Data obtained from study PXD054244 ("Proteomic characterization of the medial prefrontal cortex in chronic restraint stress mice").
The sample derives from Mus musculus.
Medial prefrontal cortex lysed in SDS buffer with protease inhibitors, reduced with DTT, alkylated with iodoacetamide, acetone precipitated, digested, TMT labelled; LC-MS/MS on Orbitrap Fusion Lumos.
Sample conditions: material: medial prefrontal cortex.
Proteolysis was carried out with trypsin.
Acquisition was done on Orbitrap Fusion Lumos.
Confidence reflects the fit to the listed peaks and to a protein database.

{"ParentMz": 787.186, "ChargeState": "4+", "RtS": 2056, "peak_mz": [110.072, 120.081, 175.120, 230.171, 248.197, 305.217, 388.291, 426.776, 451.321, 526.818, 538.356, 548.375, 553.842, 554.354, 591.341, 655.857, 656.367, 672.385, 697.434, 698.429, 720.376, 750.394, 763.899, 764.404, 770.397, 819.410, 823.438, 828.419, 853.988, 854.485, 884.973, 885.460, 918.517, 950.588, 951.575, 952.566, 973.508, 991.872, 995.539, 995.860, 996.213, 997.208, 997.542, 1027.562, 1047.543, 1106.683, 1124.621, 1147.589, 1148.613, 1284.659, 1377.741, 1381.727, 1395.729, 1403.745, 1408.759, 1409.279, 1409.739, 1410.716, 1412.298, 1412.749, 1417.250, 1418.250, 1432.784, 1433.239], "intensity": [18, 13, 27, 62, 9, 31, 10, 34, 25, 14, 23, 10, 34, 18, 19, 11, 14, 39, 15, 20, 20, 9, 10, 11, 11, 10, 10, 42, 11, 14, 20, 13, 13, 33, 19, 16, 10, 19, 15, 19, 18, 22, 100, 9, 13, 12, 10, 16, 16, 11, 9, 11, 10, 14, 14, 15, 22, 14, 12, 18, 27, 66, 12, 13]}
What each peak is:
451.321,y1 +K(+304.21)
538.356,y2 +S
950.588,y6
1106.683,y7 +R
553.842,y7^2+
853.988,y13^2+
918.517,y14^2+ +E
1047.543,y16^2+ +EE
1147.589,y18^2+ +AE
426.776,b2^2+ +(+304.21)-K(+304.21)D
526.818,b4^2+ +AE
591.341,b5^2+ +E
655.857,b6^2+ +E
720.376,b7^2+ +E
763.899,b8^2+ +S
828.419,b9^2+ +E
884.973,b10^2+ +L
819.410,b9-18^2+
305.217,whole tag
764.404,b8^2+ iso1
854.485,y13^2+ iso1
Proposed peptides:
1) (+304.21)-K(+304.21)DAEEEESELVGDRPTTLSK(+304.21) (99%)
Formula: C116[13C]21H228N28[15N]6O48 | Monoisotopic mass: 3144.6972 Da | Share of listed intensity explained: 33% | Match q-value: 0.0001 | Order not fixed by the main ion series: K1-D2, A3-E4, V11-D13, P15-L18